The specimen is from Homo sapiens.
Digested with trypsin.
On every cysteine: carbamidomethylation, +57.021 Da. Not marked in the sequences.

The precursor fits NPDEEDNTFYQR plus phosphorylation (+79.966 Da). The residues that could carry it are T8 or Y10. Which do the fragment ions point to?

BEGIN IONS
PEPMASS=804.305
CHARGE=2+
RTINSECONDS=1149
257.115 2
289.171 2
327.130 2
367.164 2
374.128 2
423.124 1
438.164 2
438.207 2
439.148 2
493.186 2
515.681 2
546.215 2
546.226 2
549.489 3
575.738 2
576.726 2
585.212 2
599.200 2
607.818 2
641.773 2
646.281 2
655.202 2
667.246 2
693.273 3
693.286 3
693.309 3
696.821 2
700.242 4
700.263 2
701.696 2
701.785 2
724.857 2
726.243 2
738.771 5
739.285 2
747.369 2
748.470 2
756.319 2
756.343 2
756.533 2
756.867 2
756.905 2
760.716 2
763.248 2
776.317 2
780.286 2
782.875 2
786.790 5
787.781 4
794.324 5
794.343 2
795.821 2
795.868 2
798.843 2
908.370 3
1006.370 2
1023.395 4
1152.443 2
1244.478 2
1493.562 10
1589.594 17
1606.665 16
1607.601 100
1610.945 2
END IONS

What is seen for y(3) at 546.215 and y(4) at 693.273 fits Y10 and does not fit T8. Site: Y10. Peptide: NPDEEDNTFY(+79.97)QR.

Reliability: confident, 99%
Peak assignments: 1607.601 p | 1493.562 y(11) | 794.324 y(5) | 738.771 y(11)-NH3^2+ | 1023.395 y(7) | 700.242 b(6) | 908.370 y(6) | 693.273 y(4) | 776.317 y(5)-H2O | 576.726 y(8)^2+ | 327.130 b(3) | 1152.443 y(8) | 439.148 b(4)-NH3 | 438.164 b(4)-H2O | 1006.370 y(7)-NH3 | 546.215 y(3) | 585.212 b(5)